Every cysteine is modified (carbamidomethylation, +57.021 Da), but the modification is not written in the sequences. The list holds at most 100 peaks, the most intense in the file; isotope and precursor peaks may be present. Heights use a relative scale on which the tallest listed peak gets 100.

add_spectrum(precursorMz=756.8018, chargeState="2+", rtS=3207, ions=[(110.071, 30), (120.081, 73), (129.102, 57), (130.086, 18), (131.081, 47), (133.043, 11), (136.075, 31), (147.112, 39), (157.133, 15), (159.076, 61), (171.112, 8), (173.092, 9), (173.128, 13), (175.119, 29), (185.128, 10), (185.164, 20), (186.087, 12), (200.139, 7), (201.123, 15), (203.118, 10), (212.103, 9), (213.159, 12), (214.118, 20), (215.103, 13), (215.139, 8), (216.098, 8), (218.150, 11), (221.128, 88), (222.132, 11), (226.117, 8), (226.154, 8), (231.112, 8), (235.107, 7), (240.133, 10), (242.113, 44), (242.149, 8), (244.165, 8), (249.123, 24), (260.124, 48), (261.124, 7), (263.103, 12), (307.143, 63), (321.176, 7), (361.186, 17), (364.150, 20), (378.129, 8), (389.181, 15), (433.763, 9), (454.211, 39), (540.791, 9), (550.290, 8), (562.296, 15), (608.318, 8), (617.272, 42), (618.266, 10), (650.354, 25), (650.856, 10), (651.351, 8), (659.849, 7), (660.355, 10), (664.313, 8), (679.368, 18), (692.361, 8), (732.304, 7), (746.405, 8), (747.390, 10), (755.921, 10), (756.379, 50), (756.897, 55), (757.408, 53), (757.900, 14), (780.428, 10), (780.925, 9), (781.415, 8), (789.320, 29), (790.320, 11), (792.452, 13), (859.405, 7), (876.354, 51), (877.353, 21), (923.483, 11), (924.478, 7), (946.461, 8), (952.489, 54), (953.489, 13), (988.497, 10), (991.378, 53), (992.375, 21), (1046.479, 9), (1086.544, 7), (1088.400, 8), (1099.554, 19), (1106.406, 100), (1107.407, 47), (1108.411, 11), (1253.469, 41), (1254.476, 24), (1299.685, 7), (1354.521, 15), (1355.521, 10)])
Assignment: SATFDDSGDYFCK
Assignment confidence: high
Molecular formula: C65H89N15O25S
Calculated mass: 1511.5875 Da
Order taken from the database: S1-A2
Labelled peaks: {"147.112": "y1", "307.143": "y2", "454.211": "y3", "617.272": "y4", "732.304": "y5", "789.320": "y6", "876.354": "y7", "991.378": "y8", "1106.406": "y9", "1253.469": "y10", "1354.521": "y11", "159.076": "b2", "260.124": "b3", "129.102": "y1-H2O", "130.086": "y1-NH3", "1088.400": "y9-H2O", "242.113": "b3-H2O", "389.181": "b4-H2O", "131.081": "a2", "173.092": "internal AT", "221.128": "internal TF-CO", "231.112": "internal TF-H2O", "235.107": "internal FD-CO", "249.123": "internal TF", "263.103": "internal FD", "364.150": "internal TFD", "378.129": "internal FDD", "120.081": "imm F", "133.043": "imm C(cam)", "136.075": "imm Y", "222.132": "internal TF-CO 13C", "261.124": "b3 13C", "790.320": "y6 13C", "877.353": "y7 13C", "992.375": "y8 13C", "1107.407": "y9 13C", "1108.411": "y9 13C2", "1254.476": "y10 13C", "1355.521": "y11 13C"}

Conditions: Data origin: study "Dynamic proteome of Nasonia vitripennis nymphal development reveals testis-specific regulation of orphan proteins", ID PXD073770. Sample: Nasonia vitripennis. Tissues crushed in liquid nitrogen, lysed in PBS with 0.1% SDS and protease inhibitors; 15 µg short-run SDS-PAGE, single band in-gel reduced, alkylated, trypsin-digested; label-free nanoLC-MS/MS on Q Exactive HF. The enzyme used for digestion was trypsin. Acquired on Q Exactive HF.